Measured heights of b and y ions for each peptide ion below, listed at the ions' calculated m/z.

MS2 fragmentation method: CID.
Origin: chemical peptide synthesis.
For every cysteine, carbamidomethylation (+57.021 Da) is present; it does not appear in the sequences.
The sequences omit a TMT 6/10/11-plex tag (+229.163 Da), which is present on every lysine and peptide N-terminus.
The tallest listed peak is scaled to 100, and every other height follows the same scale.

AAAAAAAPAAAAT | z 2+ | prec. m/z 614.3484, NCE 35
> 501.267 [45] [y6+]
> 514.319 [3] [b4+]
> 572.304 [18] [y7+]
> 585.356 [6] [b5+]
> 643.341 [12] [y8+]
> 656.393 [27] [b6+]
> 727.430 [100] [b7+]
> 895.520 [6] [b9+]
> 966.557 [15] [b10+]
> 1037.594 [12] [b11+]